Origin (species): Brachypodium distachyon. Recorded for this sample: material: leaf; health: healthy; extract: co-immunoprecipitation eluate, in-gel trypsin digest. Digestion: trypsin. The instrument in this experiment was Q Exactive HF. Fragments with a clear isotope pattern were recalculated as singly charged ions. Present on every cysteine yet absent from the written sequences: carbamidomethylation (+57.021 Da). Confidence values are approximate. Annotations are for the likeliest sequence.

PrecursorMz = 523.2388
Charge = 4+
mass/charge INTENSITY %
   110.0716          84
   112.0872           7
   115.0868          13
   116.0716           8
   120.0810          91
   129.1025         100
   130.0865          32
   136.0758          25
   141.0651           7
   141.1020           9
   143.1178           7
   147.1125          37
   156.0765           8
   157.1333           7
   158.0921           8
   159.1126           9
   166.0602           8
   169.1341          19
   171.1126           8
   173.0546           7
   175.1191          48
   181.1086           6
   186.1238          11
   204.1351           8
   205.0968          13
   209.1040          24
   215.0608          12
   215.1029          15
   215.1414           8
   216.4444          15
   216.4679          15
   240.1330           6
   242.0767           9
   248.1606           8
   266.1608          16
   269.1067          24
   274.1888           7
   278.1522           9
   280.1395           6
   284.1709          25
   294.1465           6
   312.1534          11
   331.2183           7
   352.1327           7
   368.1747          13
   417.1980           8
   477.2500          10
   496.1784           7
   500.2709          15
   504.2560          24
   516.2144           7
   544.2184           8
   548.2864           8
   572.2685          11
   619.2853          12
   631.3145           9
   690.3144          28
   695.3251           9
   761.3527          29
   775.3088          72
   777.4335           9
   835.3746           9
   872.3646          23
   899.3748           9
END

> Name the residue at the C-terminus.
Lysine, K.

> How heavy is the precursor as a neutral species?
Taking the proton mass 1.00728 off the m/z and then multiplying by 4 gives 2088.926 Da.

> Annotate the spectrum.
y1 +K (147.1125), y2 +H (284.1709), y4 +GY (504.2560), y5 +D (619.2853), y6 +A (690.3144), y7 +A (761.3527), b2 +AH (209.1040), b3 +A (280.1395), b4 +H (417.1980), b8 (775.3088), b9 +P (872.3646), y1-H2O (129.1025), y1-NH3 (130.0865), y2-H2O (266.1608), a2 (181.1086), internal DPV (312.1534), imm(H) (110.0716), imm(Y) (136.0758)

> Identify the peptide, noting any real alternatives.
AHAHAGDDPVDGSVAADGYHK
Confidence: near certain

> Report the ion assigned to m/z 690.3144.
The peak at m/z 690.3144 is y6: the last 6 residues (ADGYHK), charge 1+.